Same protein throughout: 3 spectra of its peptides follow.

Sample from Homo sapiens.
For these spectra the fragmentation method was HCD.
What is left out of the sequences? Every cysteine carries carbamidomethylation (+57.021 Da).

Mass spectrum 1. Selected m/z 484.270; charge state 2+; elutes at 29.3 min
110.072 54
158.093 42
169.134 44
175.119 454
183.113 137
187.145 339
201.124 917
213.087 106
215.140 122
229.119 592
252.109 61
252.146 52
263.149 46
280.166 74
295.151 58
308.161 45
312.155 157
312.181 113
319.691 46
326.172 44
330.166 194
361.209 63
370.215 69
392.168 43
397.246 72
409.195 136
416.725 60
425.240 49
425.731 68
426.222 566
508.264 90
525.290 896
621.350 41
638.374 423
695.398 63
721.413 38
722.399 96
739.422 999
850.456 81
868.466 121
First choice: VETLVNHR
Conf.: very high, 99%
Next best: -
Annotated peaks: {"y1": 175.119, "y2": 312.181, "y3": 426.222, "y4": 525.290, "y4²⁺": 263.149, "y5": 638.374, "y5²⁺": 319.691, "y6": 739.422, "y6²⁺": 370.215, "y7": 868.466, "b2": 229.119, "b3": 330.166, "y1-NH3": 158.093, "y2-NH3": 295.151, "y3-NH3": 409.195, "y4-NH3": 508.264, "y5-NH3": 621.350, "y6-H2O": 721.413, "y6-NH3": 722.399, "y6-H2O²⁺": 361.209, "y7-H2O": 850.456, "y7-H2O²⁺": 425.731, "b3-H2O": 312.155, "b4-H2O": 425.240, "a2": 201.124, "int. TL-CO": 187.145, "int. TL": 215.140, "int. NH": 252.109, "imm H": 110.072}

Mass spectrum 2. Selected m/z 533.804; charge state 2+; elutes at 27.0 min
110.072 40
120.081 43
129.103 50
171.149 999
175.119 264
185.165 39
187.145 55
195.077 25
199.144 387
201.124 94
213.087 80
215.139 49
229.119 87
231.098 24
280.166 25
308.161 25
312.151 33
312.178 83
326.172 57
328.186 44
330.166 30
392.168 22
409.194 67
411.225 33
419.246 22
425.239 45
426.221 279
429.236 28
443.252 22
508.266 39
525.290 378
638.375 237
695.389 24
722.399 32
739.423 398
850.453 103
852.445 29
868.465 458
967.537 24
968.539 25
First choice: VVETLVNHR
Conf.: very high, 99%
Next best: -
Annotated peaks: {"y1": 175.119, "y2": 312.178, "y3": 426.221, "y4": 525.290, "y5": 638.375, "y6": 739.423, "y7": 868.465, "y8": 967.537, "b2": 199.144, "b3": 328.186, "b4": 429.236, "y3-NH3": 409.194, "y4-NH3": 508.266, "y6-NH3": 722.399, "y7-H2O": 850.453, "b4-H2O": 411.225, "a2": 171.149, "int. TL-CO": 187.145, "int. VE-CO": 201.124, "int. ET-H2O": 213.087, "int. TL": 215.139, "int. VE": 229.119, "int. ET": 231.098, "int. VET": 330.166, "int. VETL": 443.252, "imm H": 110.072, "y8 isotope": 968.539}

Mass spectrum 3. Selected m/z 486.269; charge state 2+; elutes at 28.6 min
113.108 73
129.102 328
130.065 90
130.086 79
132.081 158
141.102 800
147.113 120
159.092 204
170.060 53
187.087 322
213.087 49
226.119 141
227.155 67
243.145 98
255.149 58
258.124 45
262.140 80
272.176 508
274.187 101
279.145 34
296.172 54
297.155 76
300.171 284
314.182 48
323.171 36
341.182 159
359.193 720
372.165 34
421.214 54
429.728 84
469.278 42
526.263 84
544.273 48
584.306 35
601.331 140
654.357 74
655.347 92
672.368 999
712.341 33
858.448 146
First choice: LWANKPDK
Conf.: very high, 99%
Next best: -
Annotated peaks: {"y1": 147.113, "y2": 262.140, "y3": 359.193, "y5": 601.331, "y6": 672.368, "y7": 858.448, "y7²⁺": 429.728, "b2": 300.171, "y1-H2O": 129.102, "y1-NH3": 130.086, "y3-H2O": 341.182, "y4-H2O": 469.278, "y5-NH3": 584.306, "y6-H2O": 654.357, "y6-NH3": 655.347, "y7-NH3²⁺": 421.214, "a2": 272.176, "int. PD": 213.087, "int. NK": 243.145, "int. WA": 258.124, "int. ANK": 314.182, "int. WAN": 372.165, "imm W": 159.092}

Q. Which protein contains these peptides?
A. Sorting nexin-1 (SNX1, Q13596).

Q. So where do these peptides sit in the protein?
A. VVETLVNHR (329-337), VETLVNHR (330-337), LWANKPDK (438-445).

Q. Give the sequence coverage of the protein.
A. 3% of the protein: 17 of 522 residues.